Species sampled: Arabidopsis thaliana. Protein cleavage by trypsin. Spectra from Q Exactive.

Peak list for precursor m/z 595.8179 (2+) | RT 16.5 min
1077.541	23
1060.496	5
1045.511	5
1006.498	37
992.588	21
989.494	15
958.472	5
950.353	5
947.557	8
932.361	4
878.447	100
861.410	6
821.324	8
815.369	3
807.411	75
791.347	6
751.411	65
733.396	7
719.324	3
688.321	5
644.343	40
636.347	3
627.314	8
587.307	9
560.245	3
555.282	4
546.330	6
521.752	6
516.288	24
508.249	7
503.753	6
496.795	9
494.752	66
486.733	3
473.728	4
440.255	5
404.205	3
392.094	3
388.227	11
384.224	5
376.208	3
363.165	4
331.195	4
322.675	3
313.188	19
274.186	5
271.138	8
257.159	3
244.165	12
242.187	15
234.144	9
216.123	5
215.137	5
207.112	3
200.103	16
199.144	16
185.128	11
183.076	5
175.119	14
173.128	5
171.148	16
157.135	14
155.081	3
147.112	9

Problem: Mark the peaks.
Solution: 175.119: y_1 +R; 274.186: y_2 +V; 388.227: y_3 +N; 516.288: y_4 +Q; 644.343: y_5 +Q; 322.675: y_5++; 807.411: y_6 +Y; 404.205: y_6++; 878.447: y_7 +A; 1006.498: y_8 +Q; 503.753: y_8++; 1077.541: y_9 +A; 185.128: b_2 +IA; 313.188: b_3 +Q; 384.224: b_4 +A; 257.159: y_2-NH3; 627.314: y_5-NH3; 861.410: y_7-NH3; 989.494: y_8-NH3; 1060.496: y_9-NH3; 157.135: a_2; 587.307: parent-NH3++; 200.103: int(AQ); 271.138: int(AQA); 363.165: int(QAY)

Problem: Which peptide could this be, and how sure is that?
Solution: IAQAYQQNVR, 0.99
Apparently also in the isolation window: VVLKPVSHSPK/2 at m/z 595.87, with 147.112: y_1; 199.144: b_2; 244.165: y_2; 331.195: y_3; 751.411: y_7; 947.557: b_9; 992.588: y_9